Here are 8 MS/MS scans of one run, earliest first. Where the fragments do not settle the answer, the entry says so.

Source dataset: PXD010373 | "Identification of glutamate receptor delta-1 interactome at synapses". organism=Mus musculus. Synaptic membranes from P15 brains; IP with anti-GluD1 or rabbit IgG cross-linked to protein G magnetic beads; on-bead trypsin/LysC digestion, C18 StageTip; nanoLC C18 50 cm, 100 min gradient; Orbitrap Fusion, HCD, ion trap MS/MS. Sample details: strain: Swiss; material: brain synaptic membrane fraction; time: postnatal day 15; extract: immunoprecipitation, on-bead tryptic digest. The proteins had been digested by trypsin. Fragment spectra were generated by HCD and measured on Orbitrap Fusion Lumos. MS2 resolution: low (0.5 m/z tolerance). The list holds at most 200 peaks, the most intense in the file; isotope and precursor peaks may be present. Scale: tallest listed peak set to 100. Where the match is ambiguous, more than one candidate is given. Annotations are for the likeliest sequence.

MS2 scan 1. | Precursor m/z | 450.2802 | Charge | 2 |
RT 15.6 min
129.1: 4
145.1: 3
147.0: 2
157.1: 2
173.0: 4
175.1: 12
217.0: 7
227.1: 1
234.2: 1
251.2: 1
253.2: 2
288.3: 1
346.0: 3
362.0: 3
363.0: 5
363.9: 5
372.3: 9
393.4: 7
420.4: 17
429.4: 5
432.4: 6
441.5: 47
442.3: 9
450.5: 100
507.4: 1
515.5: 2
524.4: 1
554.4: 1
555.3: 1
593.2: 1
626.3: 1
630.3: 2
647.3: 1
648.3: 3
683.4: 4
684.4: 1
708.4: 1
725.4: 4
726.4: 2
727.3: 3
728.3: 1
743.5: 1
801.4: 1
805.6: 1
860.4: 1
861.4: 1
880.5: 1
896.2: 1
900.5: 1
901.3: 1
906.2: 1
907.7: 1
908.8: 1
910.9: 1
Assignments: none
Ranking: no peptide assigned

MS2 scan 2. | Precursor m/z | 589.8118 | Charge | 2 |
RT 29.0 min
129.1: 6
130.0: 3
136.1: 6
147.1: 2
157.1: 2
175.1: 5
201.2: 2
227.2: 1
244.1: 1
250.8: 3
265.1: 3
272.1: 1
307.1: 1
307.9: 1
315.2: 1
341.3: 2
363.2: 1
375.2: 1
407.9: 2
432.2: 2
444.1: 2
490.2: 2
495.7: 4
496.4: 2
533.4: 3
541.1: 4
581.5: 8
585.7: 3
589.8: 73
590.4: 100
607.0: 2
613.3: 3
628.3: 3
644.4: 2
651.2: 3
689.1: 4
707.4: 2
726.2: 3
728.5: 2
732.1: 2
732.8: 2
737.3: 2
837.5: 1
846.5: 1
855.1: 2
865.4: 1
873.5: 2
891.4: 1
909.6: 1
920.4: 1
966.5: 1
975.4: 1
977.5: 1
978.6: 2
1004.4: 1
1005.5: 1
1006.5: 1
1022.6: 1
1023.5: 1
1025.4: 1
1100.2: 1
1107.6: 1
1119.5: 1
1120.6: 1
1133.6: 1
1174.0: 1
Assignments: none
Ranking: no confident match

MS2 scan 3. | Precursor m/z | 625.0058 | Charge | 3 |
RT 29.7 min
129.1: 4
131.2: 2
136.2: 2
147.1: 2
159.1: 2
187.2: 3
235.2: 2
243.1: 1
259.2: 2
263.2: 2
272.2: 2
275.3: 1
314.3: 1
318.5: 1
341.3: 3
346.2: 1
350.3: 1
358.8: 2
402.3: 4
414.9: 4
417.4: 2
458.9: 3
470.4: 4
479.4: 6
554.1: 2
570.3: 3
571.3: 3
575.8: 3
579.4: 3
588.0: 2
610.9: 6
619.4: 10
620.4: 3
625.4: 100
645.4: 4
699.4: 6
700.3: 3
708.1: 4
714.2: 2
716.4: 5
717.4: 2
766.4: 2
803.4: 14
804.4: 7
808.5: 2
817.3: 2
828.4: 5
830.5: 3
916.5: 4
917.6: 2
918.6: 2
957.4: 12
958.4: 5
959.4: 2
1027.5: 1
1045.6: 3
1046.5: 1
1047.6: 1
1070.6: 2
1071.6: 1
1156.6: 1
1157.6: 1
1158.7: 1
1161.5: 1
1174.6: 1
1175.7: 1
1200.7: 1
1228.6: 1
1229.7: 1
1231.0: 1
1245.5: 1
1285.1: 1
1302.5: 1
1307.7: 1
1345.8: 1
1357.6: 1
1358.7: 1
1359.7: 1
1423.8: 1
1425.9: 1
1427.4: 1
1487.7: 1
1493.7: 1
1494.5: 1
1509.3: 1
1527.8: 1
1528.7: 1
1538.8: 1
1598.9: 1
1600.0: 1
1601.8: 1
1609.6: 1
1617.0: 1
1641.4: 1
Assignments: 147.1 is y1, 716.4 is y6, 358.8 is y6++, 916.5 is y8, 458.9 is y8++, 272.2 is b3, 957.4 is b10, 479.4 is b10++, 1157.6 is b12, 579.4 is b12++, 129.1 is y1-H2O, 699.4 is y6-NH3, 1156.6 is y10-NH3, 470.4 is b10-H2O++, 1027.5 is b11-NH3, 619.4 is parent-H2O+++, 717.4 is y6 isotope, 917.6 is y8 isotope, 958.4 is b10 isotope, 1158.7 is b12 isotope
Ranking:
#1 ASLGSGRAAWSLREGQVK, probability 65%
#2 KRLAETQEEISAEVAAK, probability 15%
Different peptides fit this precursor.

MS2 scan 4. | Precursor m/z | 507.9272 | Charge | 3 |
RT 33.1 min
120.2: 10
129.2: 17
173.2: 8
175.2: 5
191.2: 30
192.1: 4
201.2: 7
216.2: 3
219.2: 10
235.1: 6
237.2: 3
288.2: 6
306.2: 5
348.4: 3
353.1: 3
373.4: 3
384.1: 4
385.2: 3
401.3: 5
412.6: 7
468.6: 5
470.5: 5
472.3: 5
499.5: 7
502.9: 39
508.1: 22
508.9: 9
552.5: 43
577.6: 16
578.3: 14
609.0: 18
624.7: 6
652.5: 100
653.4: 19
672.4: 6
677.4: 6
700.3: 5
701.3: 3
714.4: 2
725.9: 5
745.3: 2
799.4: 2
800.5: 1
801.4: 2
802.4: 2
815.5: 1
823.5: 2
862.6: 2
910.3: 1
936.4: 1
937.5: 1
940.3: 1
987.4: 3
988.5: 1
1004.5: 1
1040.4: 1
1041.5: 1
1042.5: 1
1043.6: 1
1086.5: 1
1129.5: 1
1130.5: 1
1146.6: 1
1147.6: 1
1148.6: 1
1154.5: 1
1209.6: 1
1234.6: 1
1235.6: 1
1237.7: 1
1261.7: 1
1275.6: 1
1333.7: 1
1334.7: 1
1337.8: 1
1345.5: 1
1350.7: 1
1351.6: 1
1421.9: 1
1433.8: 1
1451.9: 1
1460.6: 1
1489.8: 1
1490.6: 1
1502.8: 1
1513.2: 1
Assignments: 175.2 is y1, 502.9 is y8++, 552.5 is y9++, 609.0 is y10++, 652.5 is y11++, 725.9 is y12++, 219.2 is b2, 306.2 is b3, 700.3 is y5-NH3, 987.4 is y8-NH3, 201.2 is b2-H2O, 191.2 is a2, 120.2 is imm. F, 988.5 is y8-NH3 isotope
Ranking:
#1 AFSLVGETQERER, probability 95%

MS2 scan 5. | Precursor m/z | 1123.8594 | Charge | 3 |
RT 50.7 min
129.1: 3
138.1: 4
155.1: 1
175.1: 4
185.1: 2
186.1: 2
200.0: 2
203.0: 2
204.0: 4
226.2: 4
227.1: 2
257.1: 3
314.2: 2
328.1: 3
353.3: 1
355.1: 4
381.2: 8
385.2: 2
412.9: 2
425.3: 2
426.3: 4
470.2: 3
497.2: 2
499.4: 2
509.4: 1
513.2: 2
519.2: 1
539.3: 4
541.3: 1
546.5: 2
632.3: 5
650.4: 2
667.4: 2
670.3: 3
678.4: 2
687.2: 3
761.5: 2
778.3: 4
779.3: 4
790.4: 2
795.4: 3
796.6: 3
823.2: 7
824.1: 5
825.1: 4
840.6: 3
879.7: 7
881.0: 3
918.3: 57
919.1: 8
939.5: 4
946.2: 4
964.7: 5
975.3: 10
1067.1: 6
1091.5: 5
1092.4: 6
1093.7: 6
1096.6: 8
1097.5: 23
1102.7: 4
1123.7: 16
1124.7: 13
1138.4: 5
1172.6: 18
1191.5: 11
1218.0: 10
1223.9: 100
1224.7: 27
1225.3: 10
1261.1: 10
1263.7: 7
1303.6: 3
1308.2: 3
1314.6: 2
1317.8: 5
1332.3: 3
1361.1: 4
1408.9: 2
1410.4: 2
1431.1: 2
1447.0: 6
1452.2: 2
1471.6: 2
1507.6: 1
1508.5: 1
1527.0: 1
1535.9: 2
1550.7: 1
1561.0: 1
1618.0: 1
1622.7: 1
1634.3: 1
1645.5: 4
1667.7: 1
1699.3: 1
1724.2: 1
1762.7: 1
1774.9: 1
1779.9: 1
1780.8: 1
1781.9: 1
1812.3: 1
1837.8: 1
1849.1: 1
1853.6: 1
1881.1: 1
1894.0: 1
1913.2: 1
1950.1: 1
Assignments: 946.2 is y16++, 1218.0 is y21++, 1447.0 is y25++, 1263.7 is b11, 1102.7 is b19++, 1223.9 is b21++, 129.1 is y1-H2O, 795.4 is b14-H2O++, 1093.7 is b19-H2O++, 918.3 is b16++ or b8-H2O
Ranking:
#1 YEQGDLETTPEESKVKLQQLESSC[Carbamidomethyl]ADQEK, probability 20%
#2 PQERRVC[Carbamidomethyl]HHTC[Carbamidomethyl]HNTVGSFLC[Carbamidomethyl]TC[Carbamidomethyl]RPGFR, probability 15%
Different peptides fit this precursor.

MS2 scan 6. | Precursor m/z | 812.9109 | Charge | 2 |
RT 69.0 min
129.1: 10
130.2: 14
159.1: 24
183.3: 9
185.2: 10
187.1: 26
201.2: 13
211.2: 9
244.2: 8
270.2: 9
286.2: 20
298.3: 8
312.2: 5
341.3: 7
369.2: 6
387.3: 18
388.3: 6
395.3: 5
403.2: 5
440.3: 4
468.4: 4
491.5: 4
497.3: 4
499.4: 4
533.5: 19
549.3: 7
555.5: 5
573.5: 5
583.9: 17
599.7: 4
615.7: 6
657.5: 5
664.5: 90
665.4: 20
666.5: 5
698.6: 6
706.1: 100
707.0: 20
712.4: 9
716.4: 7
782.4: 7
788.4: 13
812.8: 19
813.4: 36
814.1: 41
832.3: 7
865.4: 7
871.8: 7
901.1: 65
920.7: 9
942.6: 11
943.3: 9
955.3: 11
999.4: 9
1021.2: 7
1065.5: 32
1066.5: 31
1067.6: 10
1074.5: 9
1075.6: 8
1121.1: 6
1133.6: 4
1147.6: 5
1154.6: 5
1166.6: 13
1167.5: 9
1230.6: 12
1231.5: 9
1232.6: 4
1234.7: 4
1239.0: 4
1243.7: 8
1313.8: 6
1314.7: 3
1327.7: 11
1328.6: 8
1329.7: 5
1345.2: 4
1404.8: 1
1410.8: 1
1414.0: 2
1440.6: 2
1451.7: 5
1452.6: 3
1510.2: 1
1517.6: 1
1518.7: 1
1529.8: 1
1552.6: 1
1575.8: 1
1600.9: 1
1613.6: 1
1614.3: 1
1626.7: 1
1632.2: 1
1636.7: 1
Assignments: 244.2 is y2, 1133.6 is y11, 1230.6 is y12, 1327.7 is y13, 664.5 is y13++, 1440.6 is y14, 185.2 is b2, 298.3 is b3, 395.3 is b4, 549.3 is b6, 129.1 is y1-H2O, 130.2 is y1-NH3, 270.2 is a3, 159.1 is imm. W, 1231.5 is y12 isotope, 1328.6 is y13 isotope
Ranking:
#1 SPLPPGGNWGPFSSPK, probability 45%

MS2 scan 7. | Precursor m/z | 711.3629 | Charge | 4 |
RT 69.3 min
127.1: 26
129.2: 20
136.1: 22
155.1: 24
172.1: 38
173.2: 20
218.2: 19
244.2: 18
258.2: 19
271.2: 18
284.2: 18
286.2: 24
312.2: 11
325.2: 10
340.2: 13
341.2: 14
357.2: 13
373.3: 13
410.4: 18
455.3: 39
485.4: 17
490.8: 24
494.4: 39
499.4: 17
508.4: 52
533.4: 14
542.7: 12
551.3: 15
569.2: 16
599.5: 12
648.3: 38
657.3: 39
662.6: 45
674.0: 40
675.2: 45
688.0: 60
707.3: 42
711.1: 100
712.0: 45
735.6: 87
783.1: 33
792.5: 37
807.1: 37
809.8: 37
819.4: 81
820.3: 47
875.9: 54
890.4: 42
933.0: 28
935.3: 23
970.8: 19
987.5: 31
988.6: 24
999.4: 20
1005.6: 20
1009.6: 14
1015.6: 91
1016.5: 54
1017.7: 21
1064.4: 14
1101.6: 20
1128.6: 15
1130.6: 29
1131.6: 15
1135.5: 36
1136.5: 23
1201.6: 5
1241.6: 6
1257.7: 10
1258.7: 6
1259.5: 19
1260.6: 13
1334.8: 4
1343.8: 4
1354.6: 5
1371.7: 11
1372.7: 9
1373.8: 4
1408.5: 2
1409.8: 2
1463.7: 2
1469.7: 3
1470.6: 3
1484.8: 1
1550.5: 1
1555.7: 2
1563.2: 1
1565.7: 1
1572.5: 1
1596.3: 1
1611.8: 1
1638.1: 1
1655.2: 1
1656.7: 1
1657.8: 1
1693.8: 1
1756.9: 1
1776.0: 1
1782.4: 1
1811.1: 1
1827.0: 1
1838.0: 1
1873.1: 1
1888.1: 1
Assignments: 312.2 is y2, 341.2 is y7++, 172.1 is b2, 286.2 is b6++, 1409.8 is b14, 819.4 is b16++, 807.1 is b27+++, 1334.8 is b29++, 890.4 is b29+++, 155.1 is b2-NH3, 357.2 is a4, 783.1 is b26+++ or b15++
Ranking:
#1 NGRGGEAEPLDLSLRAGPGGEAGAGGALHR, probability 40%

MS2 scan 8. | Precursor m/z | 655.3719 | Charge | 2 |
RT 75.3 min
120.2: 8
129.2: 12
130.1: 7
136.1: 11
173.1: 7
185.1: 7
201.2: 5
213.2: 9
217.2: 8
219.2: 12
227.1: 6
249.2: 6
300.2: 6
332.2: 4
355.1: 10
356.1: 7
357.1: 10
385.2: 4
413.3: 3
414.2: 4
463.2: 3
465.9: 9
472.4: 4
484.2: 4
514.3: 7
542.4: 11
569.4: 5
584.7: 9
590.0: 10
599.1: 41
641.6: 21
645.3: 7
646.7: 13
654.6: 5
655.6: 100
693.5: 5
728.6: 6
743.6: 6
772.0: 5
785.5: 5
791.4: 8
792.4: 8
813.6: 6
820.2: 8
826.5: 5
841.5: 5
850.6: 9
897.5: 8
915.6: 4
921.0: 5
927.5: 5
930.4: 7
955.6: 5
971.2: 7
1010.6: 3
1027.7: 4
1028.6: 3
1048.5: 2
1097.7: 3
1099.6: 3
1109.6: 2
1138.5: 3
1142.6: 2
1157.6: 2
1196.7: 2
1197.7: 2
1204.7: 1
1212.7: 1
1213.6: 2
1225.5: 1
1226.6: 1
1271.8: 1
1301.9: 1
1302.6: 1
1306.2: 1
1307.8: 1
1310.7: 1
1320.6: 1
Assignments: none
Ranking: no confident match